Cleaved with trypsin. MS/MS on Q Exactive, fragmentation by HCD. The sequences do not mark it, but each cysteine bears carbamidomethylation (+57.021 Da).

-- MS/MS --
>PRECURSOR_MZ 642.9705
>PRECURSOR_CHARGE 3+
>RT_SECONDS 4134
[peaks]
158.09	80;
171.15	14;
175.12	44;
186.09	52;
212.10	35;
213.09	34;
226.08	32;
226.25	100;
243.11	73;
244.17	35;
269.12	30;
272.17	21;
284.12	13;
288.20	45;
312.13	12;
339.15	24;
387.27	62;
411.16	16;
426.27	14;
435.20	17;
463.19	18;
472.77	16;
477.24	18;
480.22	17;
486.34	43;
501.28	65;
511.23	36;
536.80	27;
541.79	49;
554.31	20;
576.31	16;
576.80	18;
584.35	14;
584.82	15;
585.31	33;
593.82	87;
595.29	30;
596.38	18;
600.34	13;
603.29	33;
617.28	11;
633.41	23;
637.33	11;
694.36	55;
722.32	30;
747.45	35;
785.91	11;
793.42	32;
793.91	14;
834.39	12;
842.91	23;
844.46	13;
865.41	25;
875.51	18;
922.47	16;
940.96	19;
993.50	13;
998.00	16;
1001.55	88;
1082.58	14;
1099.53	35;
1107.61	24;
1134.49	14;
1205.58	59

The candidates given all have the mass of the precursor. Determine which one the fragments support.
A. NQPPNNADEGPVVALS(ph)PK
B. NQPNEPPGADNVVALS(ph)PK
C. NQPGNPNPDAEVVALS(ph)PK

C; NQPGNPNPDAEVVALS(ph)PK.

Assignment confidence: confident, 99%
Fragment ions: b2-NH3 at 226.08, b2 at 243.11, y2 at 244.17, int(PGN) at 269.12, int(PDA) at 284.12, y3 at 411.16, y4-H3PO4 at 426.27, int(PGNPN) at 480.22, b5 at 511.23, y11-H3PO4++ at 554.31, y5 at 595.29, y6-H3PO4 at 596.38, y11++ at 603.29, y6 at 694.36, b7 at 722.32, y7 at 793.42, y16-H3PO4++ at 793.91, y16-NH3++ at 834.39, y16++ at 842.91, y8 at 922.47, y9 at 993.50, y11-H3PO4 at 1107.61, b11 at 1134.49, y11 at 1205.58